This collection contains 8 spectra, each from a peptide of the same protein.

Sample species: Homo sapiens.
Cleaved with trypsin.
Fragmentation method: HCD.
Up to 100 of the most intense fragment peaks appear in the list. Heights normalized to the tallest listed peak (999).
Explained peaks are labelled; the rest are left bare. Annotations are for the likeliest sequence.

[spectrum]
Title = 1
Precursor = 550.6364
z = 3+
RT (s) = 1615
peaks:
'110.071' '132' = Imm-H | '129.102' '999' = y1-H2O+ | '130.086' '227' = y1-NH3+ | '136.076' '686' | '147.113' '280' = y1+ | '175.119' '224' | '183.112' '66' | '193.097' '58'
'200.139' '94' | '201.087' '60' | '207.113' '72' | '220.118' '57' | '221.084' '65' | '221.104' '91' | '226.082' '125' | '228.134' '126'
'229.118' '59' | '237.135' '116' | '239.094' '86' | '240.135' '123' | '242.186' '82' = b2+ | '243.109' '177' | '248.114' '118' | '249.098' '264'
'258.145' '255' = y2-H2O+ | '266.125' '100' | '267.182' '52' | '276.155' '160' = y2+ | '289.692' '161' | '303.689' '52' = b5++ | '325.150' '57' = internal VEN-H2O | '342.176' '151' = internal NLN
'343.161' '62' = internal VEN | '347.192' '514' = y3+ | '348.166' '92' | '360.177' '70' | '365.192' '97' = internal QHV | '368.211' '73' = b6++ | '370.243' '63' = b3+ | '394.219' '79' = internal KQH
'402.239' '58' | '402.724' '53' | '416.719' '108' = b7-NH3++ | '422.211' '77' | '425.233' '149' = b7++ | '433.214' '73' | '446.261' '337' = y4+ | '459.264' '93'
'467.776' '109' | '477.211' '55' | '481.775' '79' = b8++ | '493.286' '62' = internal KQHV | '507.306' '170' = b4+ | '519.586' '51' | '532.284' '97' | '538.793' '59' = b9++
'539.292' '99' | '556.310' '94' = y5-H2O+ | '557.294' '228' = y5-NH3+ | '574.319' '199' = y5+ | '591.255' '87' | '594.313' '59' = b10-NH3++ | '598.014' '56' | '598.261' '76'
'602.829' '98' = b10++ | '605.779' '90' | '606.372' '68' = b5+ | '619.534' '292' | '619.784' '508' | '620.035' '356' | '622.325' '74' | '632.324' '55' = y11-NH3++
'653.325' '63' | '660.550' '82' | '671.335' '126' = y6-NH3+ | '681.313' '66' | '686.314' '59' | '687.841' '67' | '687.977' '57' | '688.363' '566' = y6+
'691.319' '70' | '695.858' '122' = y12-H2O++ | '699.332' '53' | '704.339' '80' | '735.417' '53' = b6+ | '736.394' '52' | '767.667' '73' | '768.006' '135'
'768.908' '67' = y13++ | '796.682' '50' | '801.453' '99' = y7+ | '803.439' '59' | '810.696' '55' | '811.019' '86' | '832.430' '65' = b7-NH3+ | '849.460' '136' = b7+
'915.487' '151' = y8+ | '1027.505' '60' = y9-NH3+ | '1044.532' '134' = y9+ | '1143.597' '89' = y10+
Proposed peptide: LKQHVENLNQVAEK
Probability: 99%
Other contenders: none found

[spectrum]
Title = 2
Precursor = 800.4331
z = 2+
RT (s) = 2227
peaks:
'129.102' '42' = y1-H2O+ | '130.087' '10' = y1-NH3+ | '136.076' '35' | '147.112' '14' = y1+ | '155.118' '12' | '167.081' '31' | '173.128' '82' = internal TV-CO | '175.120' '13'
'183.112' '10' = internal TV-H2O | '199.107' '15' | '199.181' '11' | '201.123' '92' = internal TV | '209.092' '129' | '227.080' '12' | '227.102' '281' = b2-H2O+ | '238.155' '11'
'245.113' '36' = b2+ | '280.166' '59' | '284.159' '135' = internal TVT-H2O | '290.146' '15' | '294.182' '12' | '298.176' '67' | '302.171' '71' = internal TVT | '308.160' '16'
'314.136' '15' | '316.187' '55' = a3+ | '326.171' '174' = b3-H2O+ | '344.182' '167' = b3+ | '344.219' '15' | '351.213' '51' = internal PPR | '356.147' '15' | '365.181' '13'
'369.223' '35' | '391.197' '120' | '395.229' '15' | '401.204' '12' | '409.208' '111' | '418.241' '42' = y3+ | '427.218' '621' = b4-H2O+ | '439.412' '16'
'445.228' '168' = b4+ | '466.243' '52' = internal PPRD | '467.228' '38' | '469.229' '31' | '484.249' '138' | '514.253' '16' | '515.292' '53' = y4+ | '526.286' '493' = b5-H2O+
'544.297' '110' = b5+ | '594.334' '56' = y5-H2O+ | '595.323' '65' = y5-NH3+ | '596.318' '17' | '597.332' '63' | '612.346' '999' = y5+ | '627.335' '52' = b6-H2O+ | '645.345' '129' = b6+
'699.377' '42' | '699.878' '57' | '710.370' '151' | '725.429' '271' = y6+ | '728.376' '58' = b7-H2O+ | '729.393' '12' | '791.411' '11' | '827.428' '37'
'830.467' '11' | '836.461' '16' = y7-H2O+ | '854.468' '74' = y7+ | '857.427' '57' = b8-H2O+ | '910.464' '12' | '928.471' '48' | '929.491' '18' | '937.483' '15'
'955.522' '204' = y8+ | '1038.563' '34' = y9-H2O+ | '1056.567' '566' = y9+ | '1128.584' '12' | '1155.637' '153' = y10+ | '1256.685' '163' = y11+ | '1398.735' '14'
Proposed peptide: [Acetyl]-TTVTVTTEIPPRDK
Probability: 99%
Other contenders: none found

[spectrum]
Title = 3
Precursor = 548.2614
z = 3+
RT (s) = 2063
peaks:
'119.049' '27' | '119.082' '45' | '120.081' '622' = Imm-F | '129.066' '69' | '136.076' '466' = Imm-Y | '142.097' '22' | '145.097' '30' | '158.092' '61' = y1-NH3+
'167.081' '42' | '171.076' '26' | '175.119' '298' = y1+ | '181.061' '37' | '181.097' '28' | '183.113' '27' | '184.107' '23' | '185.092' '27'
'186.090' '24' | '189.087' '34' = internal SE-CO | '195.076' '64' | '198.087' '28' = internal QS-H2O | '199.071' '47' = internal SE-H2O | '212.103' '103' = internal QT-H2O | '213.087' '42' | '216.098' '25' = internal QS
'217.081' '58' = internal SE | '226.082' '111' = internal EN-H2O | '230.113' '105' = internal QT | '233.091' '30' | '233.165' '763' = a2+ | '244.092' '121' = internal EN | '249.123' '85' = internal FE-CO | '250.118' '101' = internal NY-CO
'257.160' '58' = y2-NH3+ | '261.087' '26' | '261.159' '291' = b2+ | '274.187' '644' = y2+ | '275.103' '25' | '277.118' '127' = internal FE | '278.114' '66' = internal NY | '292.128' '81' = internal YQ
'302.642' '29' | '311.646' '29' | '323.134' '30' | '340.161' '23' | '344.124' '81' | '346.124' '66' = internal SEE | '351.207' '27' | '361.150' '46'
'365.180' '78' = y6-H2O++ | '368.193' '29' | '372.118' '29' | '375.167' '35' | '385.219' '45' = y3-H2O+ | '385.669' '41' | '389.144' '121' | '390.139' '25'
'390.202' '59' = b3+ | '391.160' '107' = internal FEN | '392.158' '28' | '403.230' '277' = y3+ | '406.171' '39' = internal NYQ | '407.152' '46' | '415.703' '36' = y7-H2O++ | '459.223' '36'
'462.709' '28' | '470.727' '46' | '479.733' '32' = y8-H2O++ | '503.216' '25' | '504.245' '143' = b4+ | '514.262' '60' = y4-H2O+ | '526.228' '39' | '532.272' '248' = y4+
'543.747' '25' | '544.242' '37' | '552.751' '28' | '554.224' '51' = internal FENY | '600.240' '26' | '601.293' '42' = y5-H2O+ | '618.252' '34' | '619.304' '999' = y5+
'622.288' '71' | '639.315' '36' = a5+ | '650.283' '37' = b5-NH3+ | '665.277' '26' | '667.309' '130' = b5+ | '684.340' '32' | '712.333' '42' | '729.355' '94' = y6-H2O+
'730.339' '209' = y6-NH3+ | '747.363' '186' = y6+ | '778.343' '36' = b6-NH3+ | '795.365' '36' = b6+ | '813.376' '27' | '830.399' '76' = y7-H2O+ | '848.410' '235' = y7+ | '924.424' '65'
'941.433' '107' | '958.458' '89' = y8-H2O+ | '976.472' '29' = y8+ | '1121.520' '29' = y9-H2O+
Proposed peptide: LFENYQTQSEEVR
Probability: 99%
Other contenders: none found

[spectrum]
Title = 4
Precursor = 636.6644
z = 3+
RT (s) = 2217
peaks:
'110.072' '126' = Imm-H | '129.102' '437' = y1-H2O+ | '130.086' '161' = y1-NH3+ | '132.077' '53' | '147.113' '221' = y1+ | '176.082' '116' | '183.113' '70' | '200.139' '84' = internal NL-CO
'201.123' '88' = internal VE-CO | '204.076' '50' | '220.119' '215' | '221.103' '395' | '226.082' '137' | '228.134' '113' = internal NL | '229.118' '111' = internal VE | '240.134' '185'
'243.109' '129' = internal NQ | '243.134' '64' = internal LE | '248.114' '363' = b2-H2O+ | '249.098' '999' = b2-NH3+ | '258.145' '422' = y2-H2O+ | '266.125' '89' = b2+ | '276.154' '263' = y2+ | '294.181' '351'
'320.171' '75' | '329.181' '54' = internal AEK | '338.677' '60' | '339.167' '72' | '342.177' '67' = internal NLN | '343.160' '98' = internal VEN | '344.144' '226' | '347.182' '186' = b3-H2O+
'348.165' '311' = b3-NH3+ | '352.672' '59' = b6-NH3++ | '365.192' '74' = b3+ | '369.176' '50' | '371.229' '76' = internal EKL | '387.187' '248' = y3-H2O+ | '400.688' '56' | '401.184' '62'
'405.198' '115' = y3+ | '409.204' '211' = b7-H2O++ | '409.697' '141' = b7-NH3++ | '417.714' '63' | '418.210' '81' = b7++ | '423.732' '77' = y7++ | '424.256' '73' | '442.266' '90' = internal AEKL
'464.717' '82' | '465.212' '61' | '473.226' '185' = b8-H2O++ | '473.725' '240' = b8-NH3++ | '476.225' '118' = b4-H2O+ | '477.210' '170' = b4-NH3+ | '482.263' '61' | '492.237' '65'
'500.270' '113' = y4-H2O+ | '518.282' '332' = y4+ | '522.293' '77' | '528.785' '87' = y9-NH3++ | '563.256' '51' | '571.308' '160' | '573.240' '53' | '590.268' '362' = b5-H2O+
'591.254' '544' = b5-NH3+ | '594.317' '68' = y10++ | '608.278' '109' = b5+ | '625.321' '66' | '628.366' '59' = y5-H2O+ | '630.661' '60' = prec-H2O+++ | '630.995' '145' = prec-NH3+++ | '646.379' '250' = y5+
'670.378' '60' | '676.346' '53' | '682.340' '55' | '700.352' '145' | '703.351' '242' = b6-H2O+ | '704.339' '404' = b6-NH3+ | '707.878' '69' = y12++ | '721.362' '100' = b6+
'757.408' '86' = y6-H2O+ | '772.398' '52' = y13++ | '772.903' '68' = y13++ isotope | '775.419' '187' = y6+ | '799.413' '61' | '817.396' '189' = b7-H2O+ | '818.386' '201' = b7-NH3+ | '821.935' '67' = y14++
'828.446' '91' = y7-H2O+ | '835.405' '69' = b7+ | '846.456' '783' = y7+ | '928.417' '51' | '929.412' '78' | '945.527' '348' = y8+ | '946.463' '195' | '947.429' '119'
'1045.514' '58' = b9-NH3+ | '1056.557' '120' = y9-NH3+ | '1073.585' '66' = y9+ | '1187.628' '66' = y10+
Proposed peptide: QHVENLNQVAEKLEEK
Probability: 99%
Other contenders: none found

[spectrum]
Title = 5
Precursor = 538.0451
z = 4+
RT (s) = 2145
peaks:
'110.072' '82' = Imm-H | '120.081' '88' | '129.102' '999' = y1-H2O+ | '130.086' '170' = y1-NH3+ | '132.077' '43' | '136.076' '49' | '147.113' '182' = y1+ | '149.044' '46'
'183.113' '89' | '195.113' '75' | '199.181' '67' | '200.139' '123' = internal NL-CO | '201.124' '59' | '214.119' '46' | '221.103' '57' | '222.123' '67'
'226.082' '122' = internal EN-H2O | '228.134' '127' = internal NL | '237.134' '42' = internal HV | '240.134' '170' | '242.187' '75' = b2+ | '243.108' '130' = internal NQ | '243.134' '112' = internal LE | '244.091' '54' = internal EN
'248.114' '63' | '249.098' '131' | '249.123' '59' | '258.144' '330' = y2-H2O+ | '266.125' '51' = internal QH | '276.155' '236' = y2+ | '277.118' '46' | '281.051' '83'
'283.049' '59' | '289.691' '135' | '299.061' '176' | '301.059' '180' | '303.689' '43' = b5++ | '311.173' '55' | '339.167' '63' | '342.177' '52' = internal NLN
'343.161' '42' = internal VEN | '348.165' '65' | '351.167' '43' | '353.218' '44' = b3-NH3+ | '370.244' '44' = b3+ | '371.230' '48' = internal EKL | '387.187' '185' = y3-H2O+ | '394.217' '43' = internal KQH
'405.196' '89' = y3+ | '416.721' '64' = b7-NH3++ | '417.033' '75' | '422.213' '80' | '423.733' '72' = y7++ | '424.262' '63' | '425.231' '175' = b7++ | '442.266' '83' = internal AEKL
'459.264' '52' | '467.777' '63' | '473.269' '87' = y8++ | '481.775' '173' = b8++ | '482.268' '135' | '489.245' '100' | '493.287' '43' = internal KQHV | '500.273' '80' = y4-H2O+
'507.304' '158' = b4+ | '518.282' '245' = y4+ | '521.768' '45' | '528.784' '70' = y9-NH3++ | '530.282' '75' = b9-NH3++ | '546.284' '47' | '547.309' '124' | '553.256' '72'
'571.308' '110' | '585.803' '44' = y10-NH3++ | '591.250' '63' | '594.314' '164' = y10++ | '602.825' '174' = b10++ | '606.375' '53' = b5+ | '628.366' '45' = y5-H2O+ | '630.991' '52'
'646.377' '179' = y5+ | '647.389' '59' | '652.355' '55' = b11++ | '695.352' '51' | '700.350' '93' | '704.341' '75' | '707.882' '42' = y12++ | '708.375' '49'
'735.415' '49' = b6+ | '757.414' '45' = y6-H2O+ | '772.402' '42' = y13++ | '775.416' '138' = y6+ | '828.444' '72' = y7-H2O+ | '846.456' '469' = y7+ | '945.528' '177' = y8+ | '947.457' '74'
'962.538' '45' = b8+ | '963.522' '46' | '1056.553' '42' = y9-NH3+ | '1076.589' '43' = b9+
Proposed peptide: LKQHVENLNQVAEKLEEK
Probability: 99%
Other contenders: none found

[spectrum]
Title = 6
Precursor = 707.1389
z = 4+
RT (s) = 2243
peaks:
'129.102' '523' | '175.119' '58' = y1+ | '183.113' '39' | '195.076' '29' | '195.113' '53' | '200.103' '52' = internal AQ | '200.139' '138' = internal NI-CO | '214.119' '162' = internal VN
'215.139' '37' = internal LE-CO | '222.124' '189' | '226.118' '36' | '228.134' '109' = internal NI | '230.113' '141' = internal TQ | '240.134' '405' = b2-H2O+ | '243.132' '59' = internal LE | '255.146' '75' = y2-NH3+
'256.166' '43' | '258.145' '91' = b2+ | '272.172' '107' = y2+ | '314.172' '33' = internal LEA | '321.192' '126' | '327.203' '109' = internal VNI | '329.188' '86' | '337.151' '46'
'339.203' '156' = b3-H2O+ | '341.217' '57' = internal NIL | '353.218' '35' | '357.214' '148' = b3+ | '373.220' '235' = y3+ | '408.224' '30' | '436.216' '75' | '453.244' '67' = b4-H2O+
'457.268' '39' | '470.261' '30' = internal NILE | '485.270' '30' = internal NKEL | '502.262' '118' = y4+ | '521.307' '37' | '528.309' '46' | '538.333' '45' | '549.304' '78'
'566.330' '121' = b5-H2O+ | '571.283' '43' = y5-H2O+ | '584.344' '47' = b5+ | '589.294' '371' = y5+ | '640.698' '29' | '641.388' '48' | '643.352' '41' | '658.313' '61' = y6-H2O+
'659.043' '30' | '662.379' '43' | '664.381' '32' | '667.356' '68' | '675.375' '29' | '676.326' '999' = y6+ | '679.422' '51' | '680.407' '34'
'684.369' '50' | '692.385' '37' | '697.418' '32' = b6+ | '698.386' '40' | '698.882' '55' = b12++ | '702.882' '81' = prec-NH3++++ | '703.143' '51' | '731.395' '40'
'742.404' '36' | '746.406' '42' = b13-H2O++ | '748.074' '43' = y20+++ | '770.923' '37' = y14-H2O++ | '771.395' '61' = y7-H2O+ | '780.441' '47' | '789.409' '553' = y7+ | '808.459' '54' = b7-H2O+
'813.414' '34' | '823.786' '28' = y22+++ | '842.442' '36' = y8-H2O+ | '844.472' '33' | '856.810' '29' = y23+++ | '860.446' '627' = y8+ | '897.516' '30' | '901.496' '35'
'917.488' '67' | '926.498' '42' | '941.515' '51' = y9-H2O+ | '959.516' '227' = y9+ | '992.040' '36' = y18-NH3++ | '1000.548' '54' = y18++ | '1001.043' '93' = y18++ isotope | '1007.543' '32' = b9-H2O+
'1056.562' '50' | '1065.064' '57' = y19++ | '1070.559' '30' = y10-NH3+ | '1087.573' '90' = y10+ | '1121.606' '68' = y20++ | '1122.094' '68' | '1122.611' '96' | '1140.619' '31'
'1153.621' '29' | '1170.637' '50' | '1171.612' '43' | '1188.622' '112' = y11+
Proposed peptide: EKVNILEAQNKELKTQVALSSETPR
Probability: 99%
Other contenders: none found

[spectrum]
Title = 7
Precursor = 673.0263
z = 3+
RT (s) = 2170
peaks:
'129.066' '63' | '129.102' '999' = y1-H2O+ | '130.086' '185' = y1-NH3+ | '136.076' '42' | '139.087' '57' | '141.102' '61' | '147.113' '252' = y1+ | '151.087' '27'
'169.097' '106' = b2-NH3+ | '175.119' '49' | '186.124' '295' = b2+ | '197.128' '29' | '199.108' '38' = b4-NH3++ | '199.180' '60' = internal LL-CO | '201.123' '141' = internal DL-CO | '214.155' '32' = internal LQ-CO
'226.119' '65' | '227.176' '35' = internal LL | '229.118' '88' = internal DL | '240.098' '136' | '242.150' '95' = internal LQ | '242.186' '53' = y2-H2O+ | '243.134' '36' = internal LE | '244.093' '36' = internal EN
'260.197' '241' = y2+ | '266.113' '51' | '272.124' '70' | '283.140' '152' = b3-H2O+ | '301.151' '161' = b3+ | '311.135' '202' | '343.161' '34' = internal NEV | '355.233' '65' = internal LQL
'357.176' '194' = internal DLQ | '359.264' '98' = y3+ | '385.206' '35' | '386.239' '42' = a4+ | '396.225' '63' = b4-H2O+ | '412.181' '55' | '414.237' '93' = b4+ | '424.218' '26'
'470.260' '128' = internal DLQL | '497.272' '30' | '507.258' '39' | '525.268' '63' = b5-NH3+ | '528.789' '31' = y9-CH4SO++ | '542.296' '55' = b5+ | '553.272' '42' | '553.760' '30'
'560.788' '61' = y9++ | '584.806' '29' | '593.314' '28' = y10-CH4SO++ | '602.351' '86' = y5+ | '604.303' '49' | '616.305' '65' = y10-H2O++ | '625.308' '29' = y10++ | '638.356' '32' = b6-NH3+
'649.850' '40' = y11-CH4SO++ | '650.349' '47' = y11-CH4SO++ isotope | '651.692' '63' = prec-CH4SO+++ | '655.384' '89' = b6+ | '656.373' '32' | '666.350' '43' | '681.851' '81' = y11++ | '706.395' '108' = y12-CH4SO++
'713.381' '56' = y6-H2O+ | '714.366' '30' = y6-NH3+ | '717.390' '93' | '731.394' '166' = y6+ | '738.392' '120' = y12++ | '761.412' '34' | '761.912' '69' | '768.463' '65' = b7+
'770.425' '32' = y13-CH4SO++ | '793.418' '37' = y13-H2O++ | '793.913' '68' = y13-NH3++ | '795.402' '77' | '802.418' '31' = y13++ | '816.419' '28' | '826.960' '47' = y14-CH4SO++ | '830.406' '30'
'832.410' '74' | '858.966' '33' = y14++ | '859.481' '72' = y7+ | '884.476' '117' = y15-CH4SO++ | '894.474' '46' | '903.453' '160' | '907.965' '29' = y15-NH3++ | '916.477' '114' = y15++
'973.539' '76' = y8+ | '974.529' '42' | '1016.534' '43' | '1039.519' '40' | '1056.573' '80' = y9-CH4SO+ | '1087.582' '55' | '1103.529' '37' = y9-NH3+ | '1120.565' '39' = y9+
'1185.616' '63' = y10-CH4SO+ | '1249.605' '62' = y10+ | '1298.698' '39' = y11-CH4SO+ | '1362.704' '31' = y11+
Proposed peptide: GKDLQLLEM[Oxidation]NKENEVLK
Probability: 99%
Other contenders: none found

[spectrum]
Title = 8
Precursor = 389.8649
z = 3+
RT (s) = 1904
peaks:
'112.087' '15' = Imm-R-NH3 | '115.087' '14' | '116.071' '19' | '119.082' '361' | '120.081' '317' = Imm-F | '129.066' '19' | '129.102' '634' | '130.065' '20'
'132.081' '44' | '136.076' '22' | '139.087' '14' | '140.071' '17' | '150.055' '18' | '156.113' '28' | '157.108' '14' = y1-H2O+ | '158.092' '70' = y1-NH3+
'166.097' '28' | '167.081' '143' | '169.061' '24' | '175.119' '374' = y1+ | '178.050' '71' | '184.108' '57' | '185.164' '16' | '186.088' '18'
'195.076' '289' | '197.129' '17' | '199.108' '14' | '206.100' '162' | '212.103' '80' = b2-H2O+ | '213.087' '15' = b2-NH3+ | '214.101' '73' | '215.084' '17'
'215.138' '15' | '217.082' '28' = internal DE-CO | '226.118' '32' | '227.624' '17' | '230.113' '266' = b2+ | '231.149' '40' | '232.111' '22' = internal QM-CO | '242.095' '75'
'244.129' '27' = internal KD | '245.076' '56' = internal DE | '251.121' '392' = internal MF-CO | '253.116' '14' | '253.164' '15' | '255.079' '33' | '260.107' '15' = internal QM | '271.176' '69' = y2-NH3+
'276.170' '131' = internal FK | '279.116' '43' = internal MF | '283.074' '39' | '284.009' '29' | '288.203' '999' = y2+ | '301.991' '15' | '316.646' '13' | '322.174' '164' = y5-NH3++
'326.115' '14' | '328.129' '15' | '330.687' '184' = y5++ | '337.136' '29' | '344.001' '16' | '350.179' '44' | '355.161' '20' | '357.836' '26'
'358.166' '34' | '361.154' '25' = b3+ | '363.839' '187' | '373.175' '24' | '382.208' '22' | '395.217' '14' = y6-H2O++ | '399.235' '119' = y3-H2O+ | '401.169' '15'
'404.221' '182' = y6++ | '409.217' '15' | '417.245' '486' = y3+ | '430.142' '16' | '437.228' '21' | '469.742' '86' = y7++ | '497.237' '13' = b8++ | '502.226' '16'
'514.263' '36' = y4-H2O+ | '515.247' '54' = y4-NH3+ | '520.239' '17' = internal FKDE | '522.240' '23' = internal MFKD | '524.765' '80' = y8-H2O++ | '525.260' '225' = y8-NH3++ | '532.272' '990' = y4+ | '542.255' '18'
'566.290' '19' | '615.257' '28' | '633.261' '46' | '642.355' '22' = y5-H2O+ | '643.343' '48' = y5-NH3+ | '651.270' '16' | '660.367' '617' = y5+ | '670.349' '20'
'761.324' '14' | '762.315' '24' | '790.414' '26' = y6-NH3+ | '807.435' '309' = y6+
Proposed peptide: TQMFKDEIR
Probability: 99%
Other contenders: none found

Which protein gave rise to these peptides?
Coiled-coil domain-containing protein 68 (CCDC68, Q9H2F9).

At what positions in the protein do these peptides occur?
TTVTVTTEIPPRDK (2-15), TQMFKDEIR (49-57), GKDLQLLEMNKENEVLK (97-113), LFENYQTQSEEVR (134-146), LKQHVENLNQVAEK (167-180), LKQHVENLNQVAEKLEEK (167-184), QHVENLNQVAEKLEEK (169-184), EKVNILEAQNKELKTQVALSSETPR (283-307).

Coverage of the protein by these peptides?
The coverage comes to 96 of 335 residues, or 29%.